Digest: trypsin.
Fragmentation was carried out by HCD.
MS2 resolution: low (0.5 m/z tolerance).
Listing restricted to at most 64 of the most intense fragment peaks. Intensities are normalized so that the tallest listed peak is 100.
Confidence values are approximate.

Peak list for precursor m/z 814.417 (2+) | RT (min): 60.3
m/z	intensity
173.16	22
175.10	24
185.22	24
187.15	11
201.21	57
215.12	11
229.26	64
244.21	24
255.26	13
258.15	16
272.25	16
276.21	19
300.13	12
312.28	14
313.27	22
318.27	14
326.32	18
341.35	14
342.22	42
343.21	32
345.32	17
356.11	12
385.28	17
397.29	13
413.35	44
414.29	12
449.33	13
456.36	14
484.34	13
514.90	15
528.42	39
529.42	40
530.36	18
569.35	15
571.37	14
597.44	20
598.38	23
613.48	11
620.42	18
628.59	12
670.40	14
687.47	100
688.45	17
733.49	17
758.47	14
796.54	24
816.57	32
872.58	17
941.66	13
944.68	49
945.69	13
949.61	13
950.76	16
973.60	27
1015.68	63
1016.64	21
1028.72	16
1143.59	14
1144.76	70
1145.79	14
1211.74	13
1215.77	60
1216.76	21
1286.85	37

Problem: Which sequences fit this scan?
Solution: DILAAEAQEPQSVTR (99%)

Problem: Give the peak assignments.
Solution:
687.47: y6
1144.76: y10
229.26: b2
1015.68: y9
1215.77: y11
201.21: a2
944.68: y8
413.35: b4
342.22: b3
1286.85: y12
816.57: y7
1016.64: y9 13C
1216.76: y11 13C
276.21: y2
688.45: y6 13C
385.28: a4
1145.79: y10 13C
456.36: a5
945.69: y8 13C
941.66: b9
484.34: b5
414.29: b4 13C
613.48: b6

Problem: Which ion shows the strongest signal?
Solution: At m/z 687.47 the ion is y6, which denotes the last 6 residues (PQSVTR), charge 1+.

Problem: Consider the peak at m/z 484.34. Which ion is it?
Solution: m/z 484.34 = b5; the first 5 residues (DILAA), charge 1+.